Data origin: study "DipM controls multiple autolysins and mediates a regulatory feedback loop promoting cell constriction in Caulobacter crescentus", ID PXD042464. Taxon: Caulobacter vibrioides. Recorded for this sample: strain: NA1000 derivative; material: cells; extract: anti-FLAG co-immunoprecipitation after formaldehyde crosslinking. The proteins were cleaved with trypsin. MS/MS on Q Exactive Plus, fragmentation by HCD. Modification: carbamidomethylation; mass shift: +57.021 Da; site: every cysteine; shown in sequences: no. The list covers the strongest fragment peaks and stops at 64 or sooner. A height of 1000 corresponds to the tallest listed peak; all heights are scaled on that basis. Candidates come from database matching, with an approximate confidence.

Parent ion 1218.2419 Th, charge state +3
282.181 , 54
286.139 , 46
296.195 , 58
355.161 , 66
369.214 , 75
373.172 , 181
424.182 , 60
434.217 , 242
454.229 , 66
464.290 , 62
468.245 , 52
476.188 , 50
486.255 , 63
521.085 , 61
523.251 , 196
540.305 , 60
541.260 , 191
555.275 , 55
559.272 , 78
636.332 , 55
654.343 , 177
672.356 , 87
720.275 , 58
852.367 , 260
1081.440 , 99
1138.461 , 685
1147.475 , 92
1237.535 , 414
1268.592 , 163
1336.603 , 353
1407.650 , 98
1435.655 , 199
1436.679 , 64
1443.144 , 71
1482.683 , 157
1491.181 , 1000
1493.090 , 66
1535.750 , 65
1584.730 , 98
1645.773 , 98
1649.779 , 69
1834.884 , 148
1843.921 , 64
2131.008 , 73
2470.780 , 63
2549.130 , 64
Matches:
1. LSLGDSVPAYDSGELNAEGKDVVVVGGGDTAMDCVR, 90%
Molecular formula: C152H246N42O58S2
Calculated mass: 3651.7033 Da
Matched intensity: 67%
Bond coverage: 11 of 35
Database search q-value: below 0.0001
From protein: Glutamate synthase (NADPH) small chain GltD (gltD, A0A0H3CCY2)
Residues: 271-306
Precursor neutral mass: 3651.704 Da
What each peak is: 286.14 = int. LGD, 296.20 = b3-H2O, 373.17 = int. SLGD, 434.22 = y3, 468.25 = b5-H2O, 486.26 = b5, 555.28 = b6-H2O, 654.34 = b7-H2O, 672.36 = b7, 852.37 = y7, 1081.44 = y10, 1138.46 = y11, 1237.54 = y12, 1336.60 = y13, 1435.66 = y14, 1482.68 = y29-NH3^2+, 1491.18 = y29^2+, 1649.78 = y16, 1834.88 = y18, 2131.01 = y21-H2O